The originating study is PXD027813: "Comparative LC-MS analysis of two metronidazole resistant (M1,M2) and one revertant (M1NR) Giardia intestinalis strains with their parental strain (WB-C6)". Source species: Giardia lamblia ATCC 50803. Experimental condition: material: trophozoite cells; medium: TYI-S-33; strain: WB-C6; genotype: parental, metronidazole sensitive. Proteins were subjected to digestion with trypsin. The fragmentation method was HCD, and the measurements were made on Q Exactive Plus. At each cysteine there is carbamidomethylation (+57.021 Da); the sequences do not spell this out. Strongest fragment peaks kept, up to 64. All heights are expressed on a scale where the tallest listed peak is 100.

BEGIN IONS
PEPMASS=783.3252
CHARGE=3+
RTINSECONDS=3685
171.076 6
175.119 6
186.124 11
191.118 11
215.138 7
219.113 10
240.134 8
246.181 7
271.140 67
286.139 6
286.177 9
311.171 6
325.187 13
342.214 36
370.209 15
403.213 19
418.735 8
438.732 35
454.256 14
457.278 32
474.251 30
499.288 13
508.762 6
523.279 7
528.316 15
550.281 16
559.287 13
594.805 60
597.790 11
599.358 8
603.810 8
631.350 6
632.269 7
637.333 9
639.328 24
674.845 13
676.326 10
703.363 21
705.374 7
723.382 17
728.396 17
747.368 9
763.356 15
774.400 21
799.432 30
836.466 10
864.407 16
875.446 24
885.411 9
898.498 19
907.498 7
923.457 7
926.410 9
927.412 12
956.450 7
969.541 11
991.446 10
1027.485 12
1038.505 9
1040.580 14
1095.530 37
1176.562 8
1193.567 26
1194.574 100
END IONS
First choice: GVEFCEECSGSELTSGQDGTAK
How sure: tentative
Interpreted peaks:
b3 286.139
y7 676.326
y8 763.356
y9 864.407
y12 1193.567